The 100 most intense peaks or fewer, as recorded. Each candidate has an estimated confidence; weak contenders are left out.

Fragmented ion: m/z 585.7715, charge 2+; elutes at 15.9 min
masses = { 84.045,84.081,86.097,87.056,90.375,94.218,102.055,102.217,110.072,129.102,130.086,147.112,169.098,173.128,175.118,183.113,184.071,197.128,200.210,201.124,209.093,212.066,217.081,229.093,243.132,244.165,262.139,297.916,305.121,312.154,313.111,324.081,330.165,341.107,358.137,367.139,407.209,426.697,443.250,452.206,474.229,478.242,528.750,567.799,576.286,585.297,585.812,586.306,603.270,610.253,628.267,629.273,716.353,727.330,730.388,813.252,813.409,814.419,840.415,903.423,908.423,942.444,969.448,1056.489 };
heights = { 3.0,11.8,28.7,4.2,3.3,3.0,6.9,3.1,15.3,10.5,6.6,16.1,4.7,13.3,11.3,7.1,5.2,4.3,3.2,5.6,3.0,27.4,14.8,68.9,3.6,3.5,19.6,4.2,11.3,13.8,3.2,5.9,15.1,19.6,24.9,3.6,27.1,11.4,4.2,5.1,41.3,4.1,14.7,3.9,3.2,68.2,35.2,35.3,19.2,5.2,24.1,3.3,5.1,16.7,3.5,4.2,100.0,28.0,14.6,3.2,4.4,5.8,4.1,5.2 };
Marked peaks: 175.118 [y1 +R]; 474.229 [y4 +PSD]; 603.270 [y5 +E]; 716.353 [y6 +I]; 813.409 [y7 +P]; 407.209 [y7 2+]; 942.444 [y8 +E]; 1056.489 [y9 +N]; 528.750 [y9 2+]; 229.093 [b2 +NN]; 358.137 [b3 +E]; 212.066 [b2-NH3]; 341.107 [b3-NH3]; 87.056 [a1]; 243.132 [int(IE)]; 84.045 [imm(E-H2O)]; 86.097 [imm(L/I)]; 102.055 [imm(E)]; 814.419 [y7 iso1]
Top hit: NNEPIEPSDR (prob. 0.99)
Mass error: -2.4 ppm
Explained intensity: 49%
Cleavages seen: 7 of 9
Species: Psylliodes chrysocephalus
Stretches of unproven order: P7-D9
Apparently also in the isolation window: LSELVHNDDK/2 at m/z 585.29, with 147.112 [y1]; 201.124 [b2]; 262.139 [y2]; 330.165 [b3]; 443.250 [b4]; 628.267 [y5]; 727.330 [y6]; 840.415 [y7]

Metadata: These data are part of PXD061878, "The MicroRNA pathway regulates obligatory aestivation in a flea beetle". The sample is from Psylliodes chrysocephalus. Conditions of this sample: material: whole body, adult females (pool of 4). Digestion enzyme: trypsin. Spectra were recorded on Q Exactive using HCD fragmentation.